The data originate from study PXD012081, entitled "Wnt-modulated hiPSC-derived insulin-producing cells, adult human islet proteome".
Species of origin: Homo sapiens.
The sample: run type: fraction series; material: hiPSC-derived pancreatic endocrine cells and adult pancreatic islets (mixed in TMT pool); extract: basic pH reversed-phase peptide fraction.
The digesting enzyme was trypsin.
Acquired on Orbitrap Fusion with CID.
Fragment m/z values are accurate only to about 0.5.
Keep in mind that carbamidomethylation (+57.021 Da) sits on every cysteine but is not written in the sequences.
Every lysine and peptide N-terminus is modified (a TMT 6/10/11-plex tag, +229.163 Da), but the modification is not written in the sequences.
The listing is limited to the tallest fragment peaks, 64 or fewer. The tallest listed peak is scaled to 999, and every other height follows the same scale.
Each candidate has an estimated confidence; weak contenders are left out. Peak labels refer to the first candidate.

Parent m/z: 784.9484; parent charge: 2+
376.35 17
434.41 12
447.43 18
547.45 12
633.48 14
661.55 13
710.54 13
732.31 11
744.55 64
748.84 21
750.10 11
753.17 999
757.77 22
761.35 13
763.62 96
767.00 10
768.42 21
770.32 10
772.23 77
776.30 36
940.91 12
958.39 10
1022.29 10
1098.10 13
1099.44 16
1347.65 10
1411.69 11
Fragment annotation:
y1 +K 376.35
y2 +A 447.43
b3 +GFI 547.45
y5-NH3 744.55
parent-H2O++ 776.30
Candidate sequences: {"GFINM(+15.99)QSVAK": 0.90}
Modified residues: oxidation on M5
Formula: C64[13C]8H119N15[15N]2O19S
Precursor mass error: +1.6 ppm
Explained intensity: 9%
Bond coverage: 3 of 9
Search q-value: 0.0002
Order not shown by the fragments: G1-I3, N4-V8